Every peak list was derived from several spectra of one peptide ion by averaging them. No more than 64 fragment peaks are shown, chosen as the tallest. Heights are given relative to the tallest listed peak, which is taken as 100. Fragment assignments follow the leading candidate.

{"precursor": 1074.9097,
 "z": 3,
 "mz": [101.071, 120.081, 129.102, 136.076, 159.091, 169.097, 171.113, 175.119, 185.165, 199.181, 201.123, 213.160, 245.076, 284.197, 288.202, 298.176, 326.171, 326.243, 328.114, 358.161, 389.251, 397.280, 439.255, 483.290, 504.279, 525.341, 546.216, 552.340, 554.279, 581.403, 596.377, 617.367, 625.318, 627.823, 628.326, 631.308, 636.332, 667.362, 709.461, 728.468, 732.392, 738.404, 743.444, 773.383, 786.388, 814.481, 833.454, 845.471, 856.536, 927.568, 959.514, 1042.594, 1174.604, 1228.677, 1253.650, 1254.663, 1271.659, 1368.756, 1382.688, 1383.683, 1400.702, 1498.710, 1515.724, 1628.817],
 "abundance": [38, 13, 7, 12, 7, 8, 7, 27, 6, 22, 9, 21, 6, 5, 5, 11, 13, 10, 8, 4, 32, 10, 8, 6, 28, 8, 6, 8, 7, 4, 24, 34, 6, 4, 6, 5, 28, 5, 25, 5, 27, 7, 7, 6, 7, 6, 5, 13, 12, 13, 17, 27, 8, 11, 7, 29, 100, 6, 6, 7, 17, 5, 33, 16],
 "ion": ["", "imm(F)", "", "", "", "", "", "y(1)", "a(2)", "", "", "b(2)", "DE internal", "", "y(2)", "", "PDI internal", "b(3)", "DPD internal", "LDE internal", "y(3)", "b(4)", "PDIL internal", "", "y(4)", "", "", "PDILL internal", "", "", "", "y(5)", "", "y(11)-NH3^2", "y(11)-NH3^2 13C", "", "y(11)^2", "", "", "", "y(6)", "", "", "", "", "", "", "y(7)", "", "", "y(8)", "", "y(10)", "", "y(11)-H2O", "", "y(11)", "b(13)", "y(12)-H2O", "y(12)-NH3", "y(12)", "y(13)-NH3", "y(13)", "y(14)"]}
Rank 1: VLLAQ(deam)ALFADPDILLLDEPTNNLDIDTIR (65%); else VLLAQALFADPDILLLDEPTN(deam)NLDIDTIR (35%)
Source protein: Probable ATP-binding protein YbiT (ybiT, P0A9U3); Taxon: Escherichia coli

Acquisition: Derived from Escherichia coli. Fragment ions were generated by HCD.